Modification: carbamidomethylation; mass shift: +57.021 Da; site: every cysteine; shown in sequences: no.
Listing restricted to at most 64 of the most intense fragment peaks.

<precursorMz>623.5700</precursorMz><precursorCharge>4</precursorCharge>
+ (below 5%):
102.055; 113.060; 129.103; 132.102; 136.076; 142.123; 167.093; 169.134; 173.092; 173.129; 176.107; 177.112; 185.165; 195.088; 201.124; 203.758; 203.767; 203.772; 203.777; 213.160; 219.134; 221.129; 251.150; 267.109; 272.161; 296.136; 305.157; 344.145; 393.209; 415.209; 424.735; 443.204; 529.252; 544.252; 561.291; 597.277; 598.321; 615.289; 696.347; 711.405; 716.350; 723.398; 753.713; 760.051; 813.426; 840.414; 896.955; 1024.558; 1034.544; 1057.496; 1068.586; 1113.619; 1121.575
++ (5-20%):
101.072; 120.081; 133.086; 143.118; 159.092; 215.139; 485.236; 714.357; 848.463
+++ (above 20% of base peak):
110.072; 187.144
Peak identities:
- y1 +L, 132.102
- y2 +S, 219.134
- y4 +HE, 485.236
- y5 +L, 598.321
- y6 +L, 711.405
- y7 +H, 848.463
- y7^2+, 424.735
- y8 +W, 1034.544
- y9 +S, 1121.575
- y9^2+, 561.291
- b2 +TI, 215.139
- y2-H2O, 201.124
- a2, 187.144
- internal GH-CO, 167.093
- internal TA, 173.092
- internal GH, 195.088
- internal HL, 251.150
- internal HE, 267.109
- internal TAV, 272.161
- internal TGH, 296.136
- internal VED, 344.145
- internal FTGH, 443.204
- immonium E, 102.055
- immonium H, 110.072
- immonium F, 120.081
- immonium W, 159.092
Peptide call: TIFTGHTAVVEDVSWHLLHESL
ID confidence: fairly confident, 90%
Mods: none; Elemental formula: C114H171N29O34; Theoretical neutral mass: 2490.2543 Da; Error: -1.4 ppm; Protein: Histone-binding protein RBBP4 (RBBP4, Q09028); Protein positions: 221-242; Neutral mass: 2490.251 Da

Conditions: The origin of the sample is Homo sapiens. Sample conditions: strain: HEK293; material: cells; method: SILAC labelling; fraction: 01. The technique used to fragment the peptides was HCD.